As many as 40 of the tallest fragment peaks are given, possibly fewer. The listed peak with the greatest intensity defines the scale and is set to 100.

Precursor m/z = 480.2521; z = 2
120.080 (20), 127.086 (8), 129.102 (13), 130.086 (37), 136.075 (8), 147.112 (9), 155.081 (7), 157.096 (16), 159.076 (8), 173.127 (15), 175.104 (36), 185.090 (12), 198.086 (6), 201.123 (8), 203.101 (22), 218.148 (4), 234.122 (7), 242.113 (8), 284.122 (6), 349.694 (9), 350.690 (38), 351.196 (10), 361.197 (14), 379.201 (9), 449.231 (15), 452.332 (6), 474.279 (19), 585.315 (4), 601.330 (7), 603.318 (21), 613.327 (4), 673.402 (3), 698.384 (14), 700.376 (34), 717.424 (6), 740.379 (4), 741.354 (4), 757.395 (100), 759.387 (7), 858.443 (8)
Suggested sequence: TTGPEIWR
Match probability: 99%
Mods: none
Precursor mass error: +2.5 ppm
Matched intensity: 60%
Bonds covered: 6 of 7
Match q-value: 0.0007
Precursor neutral mass: 958.490 Da
Peak assignments:
127.086	int(GP-CO)
155.081	int(GP)
159.076	int(TG)
175.104	a2
185.090	b2-H2O
203.101	b2
242.113	b3-H2O
284.122	int(GPE)
350.690	y5²⁺
361.197	y2
379.201	y6²⁺
474.279	y3
585.315	y4-H2O
603.318	y4
700.376	y5
757.395	y6
858.443	y7

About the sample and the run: The biological source of the sample is Caenorhabditis elegans. Sample details: material: embryos; treatment: heat stress (26 °C); extract: GFP-Trap immunoprecipitation. Protease: trypsin. Data were collected with HCD fragmentation on Orbitrap Exploris 480.